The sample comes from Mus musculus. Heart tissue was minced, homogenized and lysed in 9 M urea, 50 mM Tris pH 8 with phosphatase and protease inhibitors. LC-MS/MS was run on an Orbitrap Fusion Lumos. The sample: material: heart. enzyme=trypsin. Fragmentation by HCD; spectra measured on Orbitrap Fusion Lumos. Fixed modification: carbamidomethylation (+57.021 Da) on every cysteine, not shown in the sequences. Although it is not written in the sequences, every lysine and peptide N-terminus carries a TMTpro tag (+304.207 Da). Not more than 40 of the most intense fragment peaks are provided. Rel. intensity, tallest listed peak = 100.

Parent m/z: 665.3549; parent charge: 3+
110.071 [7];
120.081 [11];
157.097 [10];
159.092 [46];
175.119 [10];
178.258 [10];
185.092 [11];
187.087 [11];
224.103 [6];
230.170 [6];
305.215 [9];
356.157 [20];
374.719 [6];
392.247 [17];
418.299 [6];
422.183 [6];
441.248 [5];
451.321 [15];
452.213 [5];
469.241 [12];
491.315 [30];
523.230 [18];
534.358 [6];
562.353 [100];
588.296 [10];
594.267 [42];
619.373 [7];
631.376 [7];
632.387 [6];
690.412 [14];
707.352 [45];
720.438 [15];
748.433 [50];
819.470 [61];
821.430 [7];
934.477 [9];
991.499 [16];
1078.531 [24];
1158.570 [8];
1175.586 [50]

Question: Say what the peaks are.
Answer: y1 +R (175.12), y3 +CS (422.18), y4 +T (523.23), y5 +A (594.27), y6 +L (707.35), y8 +NL (934.48), y9 +G (991.50), y10 +S (1078.53), y11 +P (1175.59), y11(2+) (588.30), b1 +S (392.25), b2 +V (491.32), b3 +A (562.35), b4 +W (748.43), b5 +A (819.47), a3 (534.36), a4 (720.44), internal PS-CO (157.10), internal PS (185.09), internal PSGN (356.16), internal PSGNL (469.24), imm W (159.09), whole tag (305.22)

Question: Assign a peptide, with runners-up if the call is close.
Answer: SVAWAPSGNLLATCSR
Match probability: 99%